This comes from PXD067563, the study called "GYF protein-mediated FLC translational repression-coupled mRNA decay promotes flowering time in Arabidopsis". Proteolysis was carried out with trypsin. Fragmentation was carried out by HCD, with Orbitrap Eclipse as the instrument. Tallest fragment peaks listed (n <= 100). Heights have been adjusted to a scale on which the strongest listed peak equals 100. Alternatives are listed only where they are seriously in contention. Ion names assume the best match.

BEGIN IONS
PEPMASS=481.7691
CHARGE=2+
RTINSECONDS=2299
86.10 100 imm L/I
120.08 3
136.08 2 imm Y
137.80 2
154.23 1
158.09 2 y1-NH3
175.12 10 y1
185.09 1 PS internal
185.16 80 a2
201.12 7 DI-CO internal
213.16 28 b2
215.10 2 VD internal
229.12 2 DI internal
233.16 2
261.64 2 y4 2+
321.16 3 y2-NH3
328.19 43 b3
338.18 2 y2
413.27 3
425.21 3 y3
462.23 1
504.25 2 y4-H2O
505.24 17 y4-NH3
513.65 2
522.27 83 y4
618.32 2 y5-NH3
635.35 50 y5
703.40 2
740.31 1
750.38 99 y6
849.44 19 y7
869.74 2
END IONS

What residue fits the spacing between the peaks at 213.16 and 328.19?
That is a gap of 115.03, so it matches aspartate (D) (residue mass 115.03).

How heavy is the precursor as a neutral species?
That works out to 961.524 Da: (m/z − 1.00728) × 2.

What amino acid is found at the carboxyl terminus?
Arginine, i.e. R.

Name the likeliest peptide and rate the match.
IVDIPSYR
Estimated confidence: 99%

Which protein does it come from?
Small ribosomal subunit protein uS4c (rps4, P56799), residues 122 to 129.

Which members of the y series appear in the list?
y1, y2, y3, y4, y5, y6 and y7.